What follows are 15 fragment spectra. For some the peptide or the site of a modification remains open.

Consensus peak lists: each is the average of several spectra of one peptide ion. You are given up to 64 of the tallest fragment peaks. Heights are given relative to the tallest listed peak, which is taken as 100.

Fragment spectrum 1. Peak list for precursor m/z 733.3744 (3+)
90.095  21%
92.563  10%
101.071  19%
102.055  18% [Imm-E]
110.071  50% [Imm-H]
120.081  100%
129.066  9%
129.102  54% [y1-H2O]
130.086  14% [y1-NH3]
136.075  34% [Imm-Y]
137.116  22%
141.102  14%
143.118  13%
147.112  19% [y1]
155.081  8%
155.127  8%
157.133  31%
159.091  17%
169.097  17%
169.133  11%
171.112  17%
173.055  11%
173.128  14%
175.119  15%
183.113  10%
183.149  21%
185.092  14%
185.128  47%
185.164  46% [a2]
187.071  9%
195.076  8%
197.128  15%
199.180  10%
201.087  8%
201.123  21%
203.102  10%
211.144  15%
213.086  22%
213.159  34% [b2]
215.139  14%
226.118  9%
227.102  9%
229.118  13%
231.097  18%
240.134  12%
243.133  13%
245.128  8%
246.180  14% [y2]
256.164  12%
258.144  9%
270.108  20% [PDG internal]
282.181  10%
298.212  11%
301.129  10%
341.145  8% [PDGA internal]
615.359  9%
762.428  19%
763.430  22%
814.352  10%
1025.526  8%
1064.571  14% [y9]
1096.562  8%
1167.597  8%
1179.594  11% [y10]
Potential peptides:
1) VLLPDGASEHDYSLRPSDVK - fairly confident
Protein match: High-affinity zinc uptake system protein ZnuA (znuA, P39172)

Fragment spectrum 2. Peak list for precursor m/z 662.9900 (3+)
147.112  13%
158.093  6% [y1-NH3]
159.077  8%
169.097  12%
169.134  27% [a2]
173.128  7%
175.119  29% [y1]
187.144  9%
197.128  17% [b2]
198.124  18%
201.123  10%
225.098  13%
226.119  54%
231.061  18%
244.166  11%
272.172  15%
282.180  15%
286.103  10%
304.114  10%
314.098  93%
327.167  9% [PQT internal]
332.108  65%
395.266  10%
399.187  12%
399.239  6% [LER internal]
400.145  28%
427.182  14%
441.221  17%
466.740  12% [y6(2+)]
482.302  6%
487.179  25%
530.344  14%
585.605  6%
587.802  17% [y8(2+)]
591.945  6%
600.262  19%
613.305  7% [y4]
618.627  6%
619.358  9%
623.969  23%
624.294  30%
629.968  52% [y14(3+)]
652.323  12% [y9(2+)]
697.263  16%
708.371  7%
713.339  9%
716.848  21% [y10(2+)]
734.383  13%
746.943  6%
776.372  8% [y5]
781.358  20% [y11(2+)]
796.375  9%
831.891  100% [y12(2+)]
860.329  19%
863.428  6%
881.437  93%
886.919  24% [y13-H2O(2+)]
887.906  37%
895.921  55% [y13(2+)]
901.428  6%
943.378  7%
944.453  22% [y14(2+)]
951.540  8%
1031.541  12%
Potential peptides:
1) VPQTEEELERYYQFR - confident
Protein match: Probable acyltransferase FabY (fabY, P0ADQ2)

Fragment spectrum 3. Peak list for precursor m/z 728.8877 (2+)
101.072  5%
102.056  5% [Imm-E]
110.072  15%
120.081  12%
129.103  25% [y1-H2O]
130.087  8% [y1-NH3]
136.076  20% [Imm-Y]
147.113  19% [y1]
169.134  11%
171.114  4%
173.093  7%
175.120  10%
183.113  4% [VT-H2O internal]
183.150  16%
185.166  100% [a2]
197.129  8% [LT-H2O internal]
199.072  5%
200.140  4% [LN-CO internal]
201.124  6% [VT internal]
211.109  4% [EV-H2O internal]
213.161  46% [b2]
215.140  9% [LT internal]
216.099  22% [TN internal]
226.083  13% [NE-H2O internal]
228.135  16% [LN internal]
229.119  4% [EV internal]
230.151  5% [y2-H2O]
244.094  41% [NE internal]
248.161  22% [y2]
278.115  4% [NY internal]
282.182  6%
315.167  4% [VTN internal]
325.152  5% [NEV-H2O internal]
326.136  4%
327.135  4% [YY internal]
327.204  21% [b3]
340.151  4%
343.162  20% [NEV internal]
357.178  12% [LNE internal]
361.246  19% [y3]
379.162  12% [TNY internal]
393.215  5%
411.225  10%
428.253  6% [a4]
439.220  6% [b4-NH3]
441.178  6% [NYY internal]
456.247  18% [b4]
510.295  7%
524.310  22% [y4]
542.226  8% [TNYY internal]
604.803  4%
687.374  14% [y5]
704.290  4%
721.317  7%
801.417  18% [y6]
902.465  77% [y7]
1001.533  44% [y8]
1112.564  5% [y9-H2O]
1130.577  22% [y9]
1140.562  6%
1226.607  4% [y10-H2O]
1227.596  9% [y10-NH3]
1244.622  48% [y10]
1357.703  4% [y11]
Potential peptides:
1) VLNEVTNYYLTK - confident

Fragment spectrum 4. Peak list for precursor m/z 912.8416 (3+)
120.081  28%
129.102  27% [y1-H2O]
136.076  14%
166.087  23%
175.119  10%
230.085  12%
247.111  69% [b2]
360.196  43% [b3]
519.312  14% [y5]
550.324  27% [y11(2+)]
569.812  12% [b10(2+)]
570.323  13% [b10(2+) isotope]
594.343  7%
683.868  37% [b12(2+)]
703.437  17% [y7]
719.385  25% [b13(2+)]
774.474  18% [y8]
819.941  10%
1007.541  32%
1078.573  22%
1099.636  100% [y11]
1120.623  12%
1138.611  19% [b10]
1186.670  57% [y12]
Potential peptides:
1) VM[Oxidation]IPLKPEVDIDALSPDLAALTAISK - fairly confident

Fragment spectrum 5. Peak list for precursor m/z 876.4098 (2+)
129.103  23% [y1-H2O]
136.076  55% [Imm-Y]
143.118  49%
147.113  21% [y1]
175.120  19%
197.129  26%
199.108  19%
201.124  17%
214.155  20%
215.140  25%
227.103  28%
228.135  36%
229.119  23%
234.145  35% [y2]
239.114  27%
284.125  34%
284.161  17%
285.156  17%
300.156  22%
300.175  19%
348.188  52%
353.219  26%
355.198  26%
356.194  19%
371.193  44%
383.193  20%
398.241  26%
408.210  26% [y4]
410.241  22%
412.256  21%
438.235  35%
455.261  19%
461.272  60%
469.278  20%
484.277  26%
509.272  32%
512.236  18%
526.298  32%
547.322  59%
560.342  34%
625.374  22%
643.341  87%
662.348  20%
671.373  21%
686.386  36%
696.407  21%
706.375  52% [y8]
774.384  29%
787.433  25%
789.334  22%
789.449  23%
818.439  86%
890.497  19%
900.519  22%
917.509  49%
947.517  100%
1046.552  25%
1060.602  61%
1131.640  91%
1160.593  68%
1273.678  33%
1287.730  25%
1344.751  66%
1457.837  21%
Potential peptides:
1) TYDYEGFGIGAAVSSSK - fairly confident

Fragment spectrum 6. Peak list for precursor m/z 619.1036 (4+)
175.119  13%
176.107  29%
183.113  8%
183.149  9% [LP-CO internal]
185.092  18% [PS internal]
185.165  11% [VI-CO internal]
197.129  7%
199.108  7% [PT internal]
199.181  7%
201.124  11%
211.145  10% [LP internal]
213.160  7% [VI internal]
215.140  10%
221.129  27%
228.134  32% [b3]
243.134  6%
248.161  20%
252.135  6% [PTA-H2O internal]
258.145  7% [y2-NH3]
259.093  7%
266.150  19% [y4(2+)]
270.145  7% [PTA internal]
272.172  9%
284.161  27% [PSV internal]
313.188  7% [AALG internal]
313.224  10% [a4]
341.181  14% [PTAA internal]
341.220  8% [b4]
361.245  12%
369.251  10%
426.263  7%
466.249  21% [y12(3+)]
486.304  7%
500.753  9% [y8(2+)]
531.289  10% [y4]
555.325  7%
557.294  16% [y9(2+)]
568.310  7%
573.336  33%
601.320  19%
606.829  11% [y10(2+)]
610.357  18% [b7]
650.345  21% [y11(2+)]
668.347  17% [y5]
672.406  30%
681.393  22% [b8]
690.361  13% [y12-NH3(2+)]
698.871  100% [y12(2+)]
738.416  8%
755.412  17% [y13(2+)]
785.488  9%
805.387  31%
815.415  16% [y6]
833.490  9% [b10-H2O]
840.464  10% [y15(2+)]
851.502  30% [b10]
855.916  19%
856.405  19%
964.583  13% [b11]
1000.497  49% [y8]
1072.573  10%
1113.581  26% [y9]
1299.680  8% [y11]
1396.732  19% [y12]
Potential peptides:
1) VGALPTAALGILPSVIGQFHQQQK - confident
Protein match: Uncharacterized HTH-type transcriptional regulator YdcI (ydcI, P77171)

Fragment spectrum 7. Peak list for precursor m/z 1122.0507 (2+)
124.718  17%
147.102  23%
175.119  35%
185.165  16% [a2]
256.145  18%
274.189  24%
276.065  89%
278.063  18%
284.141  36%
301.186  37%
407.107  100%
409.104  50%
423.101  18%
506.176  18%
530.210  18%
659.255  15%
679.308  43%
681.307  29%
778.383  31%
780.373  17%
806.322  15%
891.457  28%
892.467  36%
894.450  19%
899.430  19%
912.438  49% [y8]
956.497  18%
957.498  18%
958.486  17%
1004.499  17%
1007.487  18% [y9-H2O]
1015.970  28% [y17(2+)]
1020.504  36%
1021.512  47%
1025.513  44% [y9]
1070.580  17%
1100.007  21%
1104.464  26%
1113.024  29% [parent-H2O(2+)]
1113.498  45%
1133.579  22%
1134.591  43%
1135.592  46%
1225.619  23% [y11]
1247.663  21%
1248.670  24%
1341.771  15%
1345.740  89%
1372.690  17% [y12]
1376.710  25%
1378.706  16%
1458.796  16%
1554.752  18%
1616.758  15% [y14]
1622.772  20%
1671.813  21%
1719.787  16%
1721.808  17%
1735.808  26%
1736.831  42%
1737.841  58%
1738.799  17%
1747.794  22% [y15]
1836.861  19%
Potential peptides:
1) VIPWMDEFSIIGTTDVEYK - fairly confident
Protein match: Aerobic glycerol-3-phosphate dehydrogenase (glpD, P13035)

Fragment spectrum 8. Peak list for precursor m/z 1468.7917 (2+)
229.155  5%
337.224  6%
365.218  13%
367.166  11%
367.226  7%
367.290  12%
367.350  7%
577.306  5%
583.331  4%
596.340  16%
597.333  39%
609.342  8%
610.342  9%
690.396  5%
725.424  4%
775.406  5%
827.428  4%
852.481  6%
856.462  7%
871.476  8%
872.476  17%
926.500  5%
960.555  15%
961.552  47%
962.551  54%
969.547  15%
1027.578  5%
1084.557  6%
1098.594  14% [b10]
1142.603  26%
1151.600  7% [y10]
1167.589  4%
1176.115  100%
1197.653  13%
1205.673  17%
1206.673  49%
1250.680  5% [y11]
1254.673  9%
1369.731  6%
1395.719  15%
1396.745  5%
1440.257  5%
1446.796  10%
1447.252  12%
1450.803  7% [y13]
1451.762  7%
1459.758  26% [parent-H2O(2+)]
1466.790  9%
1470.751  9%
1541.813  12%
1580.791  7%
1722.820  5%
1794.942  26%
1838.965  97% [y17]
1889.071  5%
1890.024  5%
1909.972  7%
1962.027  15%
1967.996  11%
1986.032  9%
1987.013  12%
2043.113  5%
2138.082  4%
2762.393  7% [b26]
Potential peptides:
1) VNILMVDGKKSTAESIVYSALETLAQR - tentative

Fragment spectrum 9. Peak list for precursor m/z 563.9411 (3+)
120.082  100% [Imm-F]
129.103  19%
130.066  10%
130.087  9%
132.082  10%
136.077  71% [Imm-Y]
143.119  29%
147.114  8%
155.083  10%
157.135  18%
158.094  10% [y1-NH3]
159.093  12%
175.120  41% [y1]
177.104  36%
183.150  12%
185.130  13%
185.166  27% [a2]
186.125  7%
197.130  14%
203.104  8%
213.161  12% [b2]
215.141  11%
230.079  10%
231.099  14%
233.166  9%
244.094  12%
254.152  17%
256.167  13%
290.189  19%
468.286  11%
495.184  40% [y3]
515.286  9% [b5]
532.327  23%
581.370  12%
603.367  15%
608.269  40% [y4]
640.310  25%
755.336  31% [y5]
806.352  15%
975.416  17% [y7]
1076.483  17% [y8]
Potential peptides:
1) VLSTNVTGYFLC[Carbamidomethyl]C[Carbamidomethyl]R - confident
Protein match: Uncharacterized oxidoreductase YgfF (ygfF, P52037)

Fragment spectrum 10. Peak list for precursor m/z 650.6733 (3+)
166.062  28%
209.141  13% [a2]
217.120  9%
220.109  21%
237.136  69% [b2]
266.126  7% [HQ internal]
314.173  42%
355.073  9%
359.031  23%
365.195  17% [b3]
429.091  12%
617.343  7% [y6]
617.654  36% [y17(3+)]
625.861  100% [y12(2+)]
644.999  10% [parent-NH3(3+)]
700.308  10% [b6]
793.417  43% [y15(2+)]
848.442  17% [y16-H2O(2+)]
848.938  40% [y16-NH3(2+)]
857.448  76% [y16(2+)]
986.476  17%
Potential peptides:
1) VHQGYDHRGVALSAGVQR - tentative

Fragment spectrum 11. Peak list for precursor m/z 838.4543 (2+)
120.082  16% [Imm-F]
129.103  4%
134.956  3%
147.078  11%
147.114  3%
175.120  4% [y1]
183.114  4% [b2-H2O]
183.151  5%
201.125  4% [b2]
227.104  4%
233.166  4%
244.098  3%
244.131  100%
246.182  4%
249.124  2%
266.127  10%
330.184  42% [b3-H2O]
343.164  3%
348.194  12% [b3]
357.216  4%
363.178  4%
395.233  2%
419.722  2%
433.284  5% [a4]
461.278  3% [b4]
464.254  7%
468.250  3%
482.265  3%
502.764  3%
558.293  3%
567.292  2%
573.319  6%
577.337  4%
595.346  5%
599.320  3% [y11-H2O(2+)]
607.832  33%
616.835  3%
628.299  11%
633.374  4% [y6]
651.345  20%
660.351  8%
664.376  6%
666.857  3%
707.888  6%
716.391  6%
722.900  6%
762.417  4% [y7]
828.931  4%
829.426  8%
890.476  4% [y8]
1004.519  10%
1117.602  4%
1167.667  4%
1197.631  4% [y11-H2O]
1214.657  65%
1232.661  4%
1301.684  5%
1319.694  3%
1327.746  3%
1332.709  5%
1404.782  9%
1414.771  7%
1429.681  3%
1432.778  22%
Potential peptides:
1) VTFLPIN[Deamidated]QESAATKR - confident
Protein match: Periplasmic murein peptide-binding protein MppA (mppA, P77348)

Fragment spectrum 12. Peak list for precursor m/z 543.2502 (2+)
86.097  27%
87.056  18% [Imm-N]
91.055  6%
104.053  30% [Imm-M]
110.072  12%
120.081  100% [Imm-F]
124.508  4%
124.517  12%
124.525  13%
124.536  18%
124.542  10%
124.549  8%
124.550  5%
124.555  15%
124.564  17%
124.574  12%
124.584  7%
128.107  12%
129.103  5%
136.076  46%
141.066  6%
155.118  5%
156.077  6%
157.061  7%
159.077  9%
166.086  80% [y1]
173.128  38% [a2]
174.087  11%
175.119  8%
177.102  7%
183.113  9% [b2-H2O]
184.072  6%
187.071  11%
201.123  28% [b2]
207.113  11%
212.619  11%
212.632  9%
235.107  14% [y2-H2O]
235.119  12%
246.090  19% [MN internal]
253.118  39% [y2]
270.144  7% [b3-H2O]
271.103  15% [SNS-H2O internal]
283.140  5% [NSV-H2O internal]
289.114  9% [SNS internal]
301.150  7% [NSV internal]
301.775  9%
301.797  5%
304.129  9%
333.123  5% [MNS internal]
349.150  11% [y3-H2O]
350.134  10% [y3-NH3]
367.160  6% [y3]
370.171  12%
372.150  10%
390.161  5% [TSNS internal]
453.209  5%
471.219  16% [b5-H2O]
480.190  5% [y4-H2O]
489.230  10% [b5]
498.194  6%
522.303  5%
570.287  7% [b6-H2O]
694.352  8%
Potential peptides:
1) VTSNSVMNSF - confident
Protein match: Cytochrome bo(3) ubiquinol oxidase subunit 2 (cyoA, P0ABJ1)

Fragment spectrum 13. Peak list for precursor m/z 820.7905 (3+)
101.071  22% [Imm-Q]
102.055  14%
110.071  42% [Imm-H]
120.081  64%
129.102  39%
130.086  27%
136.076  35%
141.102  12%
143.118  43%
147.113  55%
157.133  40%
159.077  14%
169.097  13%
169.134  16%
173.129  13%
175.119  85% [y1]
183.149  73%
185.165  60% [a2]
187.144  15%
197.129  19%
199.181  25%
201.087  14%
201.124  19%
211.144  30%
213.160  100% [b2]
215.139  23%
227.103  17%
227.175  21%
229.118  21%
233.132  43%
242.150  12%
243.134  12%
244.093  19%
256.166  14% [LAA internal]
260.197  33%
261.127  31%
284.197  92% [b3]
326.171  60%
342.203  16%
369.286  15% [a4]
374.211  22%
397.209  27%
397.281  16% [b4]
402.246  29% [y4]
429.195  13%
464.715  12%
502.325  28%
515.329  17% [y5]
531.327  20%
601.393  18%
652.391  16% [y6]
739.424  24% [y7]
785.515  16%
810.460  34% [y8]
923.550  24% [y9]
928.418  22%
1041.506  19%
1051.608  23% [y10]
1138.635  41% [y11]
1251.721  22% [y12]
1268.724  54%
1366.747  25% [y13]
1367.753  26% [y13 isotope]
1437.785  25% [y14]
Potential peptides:
1) VLAILAADQQADLSQLASHIGGLR - confident
Protein match: Multifunctional Ser/Thr-tRNA deacylase ProXp-y (proXp-y, P64483)

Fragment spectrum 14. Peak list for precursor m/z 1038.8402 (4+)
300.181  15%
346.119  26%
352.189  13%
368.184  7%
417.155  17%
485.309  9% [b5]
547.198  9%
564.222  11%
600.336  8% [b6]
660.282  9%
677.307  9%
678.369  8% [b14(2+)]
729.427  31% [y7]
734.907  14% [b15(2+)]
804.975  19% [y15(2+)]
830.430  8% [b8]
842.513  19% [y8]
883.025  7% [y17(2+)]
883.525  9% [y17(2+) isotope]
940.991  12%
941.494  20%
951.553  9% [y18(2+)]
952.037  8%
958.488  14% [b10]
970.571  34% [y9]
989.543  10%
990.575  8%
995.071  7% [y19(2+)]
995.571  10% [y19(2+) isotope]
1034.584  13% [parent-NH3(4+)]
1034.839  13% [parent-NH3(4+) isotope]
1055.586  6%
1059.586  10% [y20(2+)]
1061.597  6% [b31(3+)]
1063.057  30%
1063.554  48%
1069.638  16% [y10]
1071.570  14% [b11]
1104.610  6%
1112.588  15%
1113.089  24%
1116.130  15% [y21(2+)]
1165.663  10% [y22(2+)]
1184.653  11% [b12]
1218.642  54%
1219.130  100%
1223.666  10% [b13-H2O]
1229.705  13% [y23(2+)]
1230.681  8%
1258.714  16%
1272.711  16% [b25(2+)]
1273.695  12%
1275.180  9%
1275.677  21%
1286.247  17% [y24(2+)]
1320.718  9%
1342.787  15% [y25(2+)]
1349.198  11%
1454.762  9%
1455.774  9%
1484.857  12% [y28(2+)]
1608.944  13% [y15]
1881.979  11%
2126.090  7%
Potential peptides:
1) VGSKIDTEGALLGNIILQVLESHGVPTVNKVQLGTTPVVR - confident
Protein match: Glycine betaine-binding protein YehZ (yehZ, P33362)

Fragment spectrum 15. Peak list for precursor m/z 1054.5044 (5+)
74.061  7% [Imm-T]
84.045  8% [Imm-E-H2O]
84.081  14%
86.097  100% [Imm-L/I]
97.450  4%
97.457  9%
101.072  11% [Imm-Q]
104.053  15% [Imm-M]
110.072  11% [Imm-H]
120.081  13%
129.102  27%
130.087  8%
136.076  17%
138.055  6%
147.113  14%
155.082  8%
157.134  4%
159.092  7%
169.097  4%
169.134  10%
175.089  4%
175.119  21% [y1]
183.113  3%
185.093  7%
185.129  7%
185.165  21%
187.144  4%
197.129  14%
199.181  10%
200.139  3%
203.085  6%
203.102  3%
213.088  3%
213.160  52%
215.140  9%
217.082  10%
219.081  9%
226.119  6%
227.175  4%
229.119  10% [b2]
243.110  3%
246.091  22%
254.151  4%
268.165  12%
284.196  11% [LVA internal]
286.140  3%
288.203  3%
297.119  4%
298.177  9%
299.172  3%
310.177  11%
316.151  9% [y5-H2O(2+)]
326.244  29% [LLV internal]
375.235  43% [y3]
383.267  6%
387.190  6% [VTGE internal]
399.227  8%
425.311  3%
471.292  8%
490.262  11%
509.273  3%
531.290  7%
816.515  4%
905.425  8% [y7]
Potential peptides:
1) VENLLVAGRC[Carbamidomethyl]ISAGVVAHTSM[Oxidation]RNM[Oxidation]M[Oxidation]C[Carbamidomethyl]C[Carbamidomethyl]AVTGEAAGTAAVVSLQQNC[Carbamidomethyl]TVR - tentative

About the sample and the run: Sample source (organism): Escherichia coli. For these spectra the fragmentation method was HCD.